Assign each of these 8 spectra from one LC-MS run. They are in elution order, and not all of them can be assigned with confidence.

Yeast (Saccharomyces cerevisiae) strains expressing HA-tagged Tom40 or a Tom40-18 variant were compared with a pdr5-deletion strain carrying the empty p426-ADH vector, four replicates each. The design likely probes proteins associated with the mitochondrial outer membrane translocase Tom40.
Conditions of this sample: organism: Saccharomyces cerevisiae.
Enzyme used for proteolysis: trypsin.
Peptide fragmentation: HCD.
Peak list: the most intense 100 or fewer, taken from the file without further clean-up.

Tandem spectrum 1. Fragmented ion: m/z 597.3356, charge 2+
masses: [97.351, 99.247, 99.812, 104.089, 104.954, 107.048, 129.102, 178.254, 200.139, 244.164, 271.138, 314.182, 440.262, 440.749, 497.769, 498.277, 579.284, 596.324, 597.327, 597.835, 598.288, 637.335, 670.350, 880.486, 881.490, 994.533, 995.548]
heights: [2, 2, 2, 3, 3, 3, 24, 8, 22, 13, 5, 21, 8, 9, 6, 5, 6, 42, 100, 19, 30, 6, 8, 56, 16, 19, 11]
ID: AKNPLTHSTPK [90%]
Elemental formula: C52H88N16O16 | Matched intensity: 43% | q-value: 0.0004 | Residues the ladder does not order: A1-K2, P4-L5, T6-T9, P10-K11
Assigned peaks: 244.164 -> y2, 670.350 -> y6, 880.486 -> y8, 440.749 -> y8²⁺, 994.533 -> y9, 497.769 -> y9²⁺, 200.139 -> b2, 314.182 -> b3, 129.102 -> y1-H2O, 881.490 -> y8 13C

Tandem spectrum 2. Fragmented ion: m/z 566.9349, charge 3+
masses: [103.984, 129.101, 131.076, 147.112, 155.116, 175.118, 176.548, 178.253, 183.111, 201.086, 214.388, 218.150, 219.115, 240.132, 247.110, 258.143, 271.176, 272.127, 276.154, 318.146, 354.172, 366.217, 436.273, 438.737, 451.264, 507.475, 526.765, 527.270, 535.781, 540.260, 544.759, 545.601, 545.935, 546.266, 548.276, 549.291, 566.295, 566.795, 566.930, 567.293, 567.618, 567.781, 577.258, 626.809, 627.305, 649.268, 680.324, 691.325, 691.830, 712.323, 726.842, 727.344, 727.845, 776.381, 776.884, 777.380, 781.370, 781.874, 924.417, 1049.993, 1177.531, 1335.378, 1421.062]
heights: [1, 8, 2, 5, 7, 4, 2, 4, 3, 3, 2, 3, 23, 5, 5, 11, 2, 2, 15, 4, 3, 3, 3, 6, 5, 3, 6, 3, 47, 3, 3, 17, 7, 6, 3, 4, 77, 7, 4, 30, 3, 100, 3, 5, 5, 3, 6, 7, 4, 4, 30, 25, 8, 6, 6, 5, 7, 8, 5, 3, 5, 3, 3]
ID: M[Oxidation]VAEAEKFKEEDEK [99%]
Elemental formula: C72H115N17O28S | Matched intensity: 39% | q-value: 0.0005 | Residues the ladder does not order: A5-E6, F8-K9, E10-D12
Assigned peaks: 147.112 -> y1, 276.154 -> y2, 649.268 -> y5, 924.417 -> y7, 526.765 -> y8²⁺, 626.809 -> y10²⁺, 691.325 -> y11²⁺, 726.842 -> y12²⁺, 776.381 -> y13²⁺, 247.110 -> b2, 318.146 -> b3, 712.323 -> b12²⁺, 129.101 -> y1-H2O, 258.143 -> y2-H2O, 183.111 -> b2-CH4SO, 219.115 -> a2, 545.601 -> precursor-CH4SO³⁺, 566.930 -> precursor³⁺, 201.086 -> AE internal, 527.270 -> y8²⁺ 13C, 545.935 -> precursor-CH4SO³⁺ 13C, 546.266 -> precursor-CH4SO³⁺ 13C2, 627.305 -> y10²⁺ 13C, 691.830 -> y11²⁺ 13C, 727.344 -> y12²⁺ 13C, 727.845 -> y12²⁺ 13C2, 776.884 -> y13²⁺ 13C, 777.380 -> y13²⁺ 13C2

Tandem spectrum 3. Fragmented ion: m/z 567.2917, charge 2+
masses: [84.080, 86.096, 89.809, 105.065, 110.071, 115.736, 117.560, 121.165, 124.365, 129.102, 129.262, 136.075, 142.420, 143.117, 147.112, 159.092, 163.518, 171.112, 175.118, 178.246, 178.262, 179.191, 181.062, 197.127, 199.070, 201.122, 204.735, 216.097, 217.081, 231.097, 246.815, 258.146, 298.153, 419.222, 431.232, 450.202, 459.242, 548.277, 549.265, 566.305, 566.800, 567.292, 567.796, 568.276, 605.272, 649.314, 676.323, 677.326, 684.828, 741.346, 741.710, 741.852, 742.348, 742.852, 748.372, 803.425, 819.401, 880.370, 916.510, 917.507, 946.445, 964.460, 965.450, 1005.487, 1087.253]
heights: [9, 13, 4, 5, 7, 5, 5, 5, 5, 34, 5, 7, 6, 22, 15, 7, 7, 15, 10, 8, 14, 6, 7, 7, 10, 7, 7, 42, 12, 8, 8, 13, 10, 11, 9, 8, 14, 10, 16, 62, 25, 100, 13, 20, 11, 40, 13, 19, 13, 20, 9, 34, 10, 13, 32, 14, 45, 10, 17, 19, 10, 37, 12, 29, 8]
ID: KWAAAGVC[+71.0371]EK [90%]
Assigned peaks: 147.112 -> y1, 450.202 -> y3, 549.265 -> y4, 677.326 -> y6, 748.372 -> y7, 819.401 -> y8, 1005.487 -> y9, 129.102 -> y1-H2O, 258.146 -> y2-H2O, 298.153 -> b2-NH3, 567.292 -> precursor²⁺, 84.080 -> Imm-K-NH3, 159.092 -> Imm-W, 567.796 -> precursor²⁺ 13C

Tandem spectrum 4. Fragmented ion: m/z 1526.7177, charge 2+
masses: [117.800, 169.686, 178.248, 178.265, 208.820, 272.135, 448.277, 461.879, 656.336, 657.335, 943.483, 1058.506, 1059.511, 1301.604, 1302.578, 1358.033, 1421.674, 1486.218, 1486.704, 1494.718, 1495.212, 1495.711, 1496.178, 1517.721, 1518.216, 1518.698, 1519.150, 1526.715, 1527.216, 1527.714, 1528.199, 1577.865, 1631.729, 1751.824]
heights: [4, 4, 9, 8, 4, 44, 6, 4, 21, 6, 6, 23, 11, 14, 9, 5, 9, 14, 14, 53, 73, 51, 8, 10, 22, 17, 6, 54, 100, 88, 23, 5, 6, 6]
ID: RDGVLDSVTDQDSKDSTYSM[Oxidation]SSTLSLTK [90%]
Elemental formula: C124H206N34O53S | Matched intensity: 84% | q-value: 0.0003 | Residues the ladder does not order: R1-D2, G3-D6, S7-T9, Q11-D12, S13-D15, S16-L24, S25-K28
Assigned peaks: 448.277 -> y4, 1421.674 -> y13, 1751.824 -> y16, 272.135 -> b2, 656.336 -> b6, 943.483 -> b9, 1058.506 -> b10, 1301.604 -> b12, 1631.729 -> b15, 1518.698 -> y14-H2O, 1494.718 -> precursor-CH4SO²⁺, 1517.721 -> precursor-H2O²⁺, 1518.216 -> precursor-NH3²⁺, 1526.715 -> precursor²⁺, 657.335 -> b6 13C, 1059.511 -> b10 13C, 1495.212 -> precursor-CH4SO²⁺ 13C, 1495.711 -> precursor-CH4SO²⁺ 13C2, 1527.216 -> precursor²⁺ 13C, 1527.714 -> precursor²⁺ 13C2

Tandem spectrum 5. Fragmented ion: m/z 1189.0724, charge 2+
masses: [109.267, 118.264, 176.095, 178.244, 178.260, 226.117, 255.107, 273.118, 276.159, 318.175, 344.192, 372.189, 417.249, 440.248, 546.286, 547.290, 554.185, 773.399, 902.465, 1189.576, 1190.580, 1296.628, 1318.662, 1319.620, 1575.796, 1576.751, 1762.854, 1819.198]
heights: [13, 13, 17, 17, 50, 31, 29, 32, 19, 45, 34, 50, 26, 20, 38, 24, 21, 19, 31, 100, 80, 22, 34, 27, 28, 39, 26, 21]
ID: GTNVLMADGSIEC[+71.0371]IENIEVGNK [90%]
Assigned peaks: 318.175 -> y3, 417.249 -> y4, 546.286 -> y5, 902.465 -> y8, 1575.796 -> y14, 273.118 -> b3, 372.189 -> b4, 255.107 -> b3-H2O, 344.192 -> a4, 547.290 -> y5 13C

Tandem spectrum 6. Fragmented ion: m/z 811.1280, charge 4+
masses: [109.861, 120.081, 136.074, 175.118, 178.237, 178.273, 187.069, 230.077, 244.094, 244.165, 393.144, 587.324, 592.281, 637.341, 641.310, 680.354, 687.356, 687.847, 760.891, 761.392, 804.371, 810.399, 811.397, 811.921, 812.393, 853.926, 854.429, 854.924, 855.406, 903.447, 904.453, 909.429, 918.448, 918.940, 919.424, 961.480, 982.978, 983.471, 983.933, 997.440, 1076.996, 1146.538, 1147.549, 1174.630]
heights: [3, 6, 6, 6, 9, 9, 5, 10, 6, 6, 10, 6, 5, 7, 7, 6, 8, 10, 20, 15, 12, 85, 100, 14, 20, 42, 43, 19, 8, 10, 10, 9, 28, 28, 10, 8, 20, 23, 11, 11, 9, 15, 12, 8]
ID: AFVHWYVGEGMEEGEFTEAREDLAALER [90%]
Elemental formula: C144H209N37O47S | Matched intensity: 46% | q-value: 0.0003 | Residues the ladder does not order: A1-W5, G8-E9, G14-E15, T17-E27
Assigned peaks: 175.118 -> y1, 687.356 -> y12²⁺, 760.891 -> y13²⁺, 853.926 -> y15²⁺, 918.448 -> y16²⁺, 982.978 -> y17²⁺, 1076.996 -> y19²⁺, 641.310 -> b5, 804.371 -> b6, 903.447 -> b7, 1146.538 -> b10, 909.429 -> y16-H2O²⁺, 244.094 -> GEG internal, 120.081 -> Imm-F, 136.074 -> Imm-Y, 761.392 -> y13²⁺ 13C, 854.429 -> y15²⁺ 13C, 854.924 -> y15²⁺ 13C2, 904.453 -> b7 13C, 983.471 -> y17²⁺ 13C, 1147.549 -> b10 13C

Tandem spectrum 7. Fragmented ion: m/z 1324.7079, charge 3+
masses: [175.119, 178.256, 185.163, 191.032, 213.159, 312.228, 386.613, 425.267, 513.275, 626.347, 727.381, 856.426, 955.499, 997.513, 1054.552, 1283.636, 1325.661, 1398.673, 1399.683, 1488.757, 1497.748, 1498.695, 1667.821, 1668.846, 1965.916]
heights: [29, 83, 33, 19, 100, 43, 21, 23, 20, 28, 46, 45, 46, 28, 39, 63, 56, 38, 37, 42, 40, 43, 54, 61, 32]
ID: VLVVGAGGLGC[+71.0371]PALPYLAGAGVGQIGIVDNDVVETSNLHR [90%]
Assigned peaks: 175.119 -> y1, 425.267 -> y3, 626.347 -> y5, 727.381 -> y6, 856.426 -> y7, 955.499 -> y8, 1054.552 -> y9, 1283.636 -> y11, 1398.673 -> y12, 1497.748 -> y13, 1667.821 -> y15, 213.159 -> b2, 312.228 -> b3, 185.163 -> a2, 1399.683 -> y12 13C

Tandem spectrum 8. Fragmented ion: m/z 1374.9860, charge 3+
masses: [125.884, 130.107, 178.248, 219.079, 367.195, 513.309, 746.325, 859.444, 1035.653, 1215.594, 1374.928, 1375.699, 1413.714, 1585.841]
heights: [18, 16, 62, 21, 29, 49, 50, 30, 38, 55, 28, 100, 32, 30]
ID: M[+15.9949]ADQC[+71.0371]DGLQGFLFTHSLGGGTGSGLGSLLLENLSYEYGK [60%]
Assigned peaks: 367.195 -> y3, 746.325 -> y6, 1215.594 -> y10, 1585.841 -> y14, 219.079 -> b2